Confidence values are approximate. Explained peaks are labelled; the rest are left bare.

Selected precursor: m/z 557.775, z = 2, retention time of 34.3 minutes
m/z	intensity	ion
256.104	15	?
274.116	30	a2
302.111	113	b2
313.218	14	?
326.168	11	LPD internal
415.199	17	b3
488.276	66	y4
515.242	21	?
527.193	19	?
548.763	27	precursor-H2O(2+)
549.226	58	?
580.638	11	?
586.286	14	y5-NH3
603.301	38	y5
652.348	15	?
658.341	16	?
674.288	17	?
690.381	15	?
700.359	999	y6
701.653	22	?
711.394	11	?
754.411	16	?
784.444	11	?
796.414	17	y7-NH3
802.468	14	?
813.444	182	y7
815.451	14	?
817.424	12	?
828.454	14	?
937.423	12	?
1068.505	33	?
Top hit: DWLPDLAER
Est. probability: 99%
PTMs: none
Calculated mass: 1113.5455 Da
Backbone bonds with an ion: 4 of 8
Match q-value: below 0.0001
Taxon: Periconia digitata
Neutral mass: 1113.535 Da

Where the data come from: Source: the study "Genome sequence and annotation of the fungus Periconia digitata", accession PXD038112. Source organism: Periconia digitata. Experimental condition: strain: Y3 (CNCM I-4278); material: mycelium. Proteolysis: trypsin. Measured on timsTOF Pro.